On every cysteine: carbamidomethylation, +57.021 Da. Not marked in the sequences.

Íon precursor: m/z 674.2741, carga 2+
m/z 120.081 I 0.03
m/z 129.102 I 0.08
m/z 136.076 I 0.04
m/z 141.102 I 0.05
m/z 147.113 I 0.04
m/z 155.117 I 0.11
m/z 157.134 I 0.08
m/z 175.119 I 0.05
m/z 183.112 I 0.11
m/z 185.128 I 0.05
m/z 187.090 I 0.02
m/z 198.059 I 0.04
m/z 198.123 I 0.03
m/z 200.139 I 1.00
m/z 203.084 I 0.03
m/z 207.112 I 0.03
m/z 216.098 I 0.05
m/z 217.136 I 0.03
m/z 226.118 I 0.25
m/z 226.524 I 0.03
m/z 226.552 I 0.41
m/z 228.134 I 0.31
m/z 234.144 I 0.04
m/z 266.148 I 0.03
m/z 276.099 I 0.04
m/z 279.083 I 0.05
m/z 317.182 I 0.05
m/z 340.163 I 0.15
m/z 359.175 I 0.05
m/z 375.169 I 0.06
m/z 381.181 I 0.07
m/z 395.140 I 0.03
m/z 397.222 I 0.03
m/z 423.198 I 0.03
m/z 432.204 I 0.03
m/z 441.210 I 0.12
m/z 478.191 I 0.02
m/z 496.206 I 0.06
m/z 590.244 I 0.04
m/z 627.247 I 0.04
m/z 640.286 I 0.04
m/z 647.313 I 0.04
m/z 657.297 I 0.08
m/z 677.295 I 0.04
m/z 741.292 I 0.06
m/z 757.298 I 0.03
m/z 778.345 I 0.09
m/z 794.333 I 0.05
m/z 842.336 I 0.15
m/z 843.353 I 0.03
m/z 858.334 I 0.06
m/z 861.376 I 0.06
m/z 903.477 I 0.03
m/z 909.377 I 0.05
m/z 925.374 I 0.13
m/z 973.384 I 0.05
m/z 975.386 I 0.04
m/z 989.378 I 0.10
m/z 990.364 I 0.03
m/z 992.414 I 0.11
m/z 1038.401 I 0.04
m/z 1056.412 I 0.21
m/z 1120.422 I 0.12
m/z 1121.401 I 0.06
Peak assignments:
y1: 147.113
y2: 234.144
y3: 381.181
y4: 496.206
y5: 627.247
y6: 741.292
y7: 842.336
y8: 989.378
y9: 1120.422
b2: 228.134
b3: 359.175
y1-H2O: 129.102
y3-CH4SO: 317.182
y4-H2O: 478.191
y6-CH4SO: 677.295
y7-CH4SO: 778.345
y8-CH4SO: 925.374
y9-CH4SO: 1056.412
a2: 200.139
Match: NIMM[Oxidation]TNMDM[Oxidation]SK (leaning, 65%); or NIM[Oxidation]MTNMDM[Oxidation]SK (doubtful, 30%)
Protein: Flagellin (Ferpe_1849, H9UEF6); Protein's organism: Fervidobacterium pennivorans; Observed mass: 1346.534 Da

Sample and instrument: Taxonomy: Fervidobacterium pennivorans DSM 9078. Conditions of this sample: strain: DSM 9078; genome: CP003260. Peptides were generated by digestion with trypsin. What were the spectra measured on? Orbitrap Exploris 480.